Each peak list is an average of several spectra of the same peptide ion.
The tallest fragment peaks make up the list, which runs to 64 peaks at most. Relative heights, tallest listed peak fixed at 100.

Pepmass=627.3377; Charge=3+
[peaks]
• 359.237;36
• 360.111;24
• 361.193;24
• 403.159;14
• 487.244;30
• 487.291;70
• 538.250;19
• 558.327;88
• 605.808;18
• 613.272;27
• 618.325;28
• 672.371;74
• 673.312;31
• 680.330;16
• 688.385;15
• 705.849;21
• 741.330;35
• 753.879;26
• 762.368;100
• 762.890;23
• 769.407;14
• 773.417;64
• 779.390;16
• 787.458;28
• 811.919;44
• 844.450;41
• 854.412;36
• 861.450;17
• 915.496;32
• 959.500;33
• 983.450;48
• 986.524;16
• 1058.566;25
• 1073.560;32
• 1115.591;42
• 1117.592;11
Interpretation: GTVVLAEHSAAATNAGAIAR, almost certain
Mods: none
Elemental formula: C79H134N26O27
Residues whose order the peaks leave open: G1-T2, V4-L5, A6-E7, G16-A17, I18-R20
What each peak is: y3 (359.237), y5 (487.291), y6 (558.327), y13^2 (605.808), y7 (672.371), y15^2 (705.849), y16-17^2 (753.879), y8 (773.417), y17^2 (811.919), y9 (844.450), y18^2 (861.450), y10 (915.496), y11 (986.524), y12 (1073.560)

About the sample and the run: The sample analysed here came from Zea mays. The experiment used CID for fragmentation.